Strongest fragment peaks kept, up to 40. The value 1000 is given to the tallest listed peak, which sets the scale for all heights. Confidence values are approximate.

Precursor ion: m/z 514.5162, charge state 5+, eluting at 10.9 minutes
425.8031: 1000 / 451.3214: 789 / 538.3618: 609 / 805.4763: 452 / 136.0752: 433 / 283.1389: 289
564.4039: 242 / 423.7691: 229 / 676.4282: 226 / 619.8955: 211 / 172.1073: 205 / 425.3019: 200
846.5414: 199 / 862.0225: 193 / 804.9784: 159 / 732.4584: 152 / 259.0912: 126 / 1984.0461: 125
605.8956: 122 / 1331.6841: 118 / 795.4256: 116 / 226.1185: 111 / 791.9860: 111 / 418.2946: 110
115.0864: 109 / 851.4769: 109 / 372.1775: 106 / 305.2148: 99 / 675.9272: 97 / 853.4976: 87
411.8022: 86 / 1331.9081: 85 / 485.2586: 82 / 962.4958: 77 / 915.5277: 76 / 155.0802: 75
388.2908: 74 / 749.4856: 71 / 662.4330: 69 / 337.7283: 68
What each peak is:
  425.8031 b2(2+)
  451.3214 y1
  538.3618 b4(2+)
  805.4763 b8(2+)
  136.0752 immonium Y
  283.1389 internal-PGQ
  564.4039 y2
  423.7691 y5(2+)
  676.4282 b6(2+)
  619.8955 b5(2+)
  846.5414 y5
  862.0225 b9(2+)
  732.4584 y4-NH3
  259.0912 internal-EE
  226.1185 internal-PQ
  418.2946 b1
  851.4769 y12-NH3(2+)
  372.1775 internal-LEE
  305.2148 cleaved tag
  853.4976 b9-NH3(2+)
  485.2586 internal-LEEL
  155.0802 internal-PG
  749.4856 y4
Assignment: [TMTpro]-LK[TMTpro]PQYLEELPGQLK[TMTpro] (confident)
PTMs: a TMTpro tag on the N-terminus, a TMTpro tag on K2 and a TMTpro tag on K14; Backbone bonds with an ion: 10 of 13; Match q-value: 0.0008; Protein: Glutathione S-transferase Mu 3 (GSTM3, P21266); Residues: 127-140; Taxon: Homo sapiens; Precursor neutral mass: 2567.545 Da; Residues whose order the peaks leave open: P3-Q4, G11-Q12

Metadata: Taxon: Homo sapiens. Conditions of this sample: run type: fraction series; material: spinal cord tissue; extract: high-pH reversed-phase peptide fraction; fraction: 24. Digestion: trypsin. Acquisition details: instrument Orbitrap Astral, fragmentation HCD.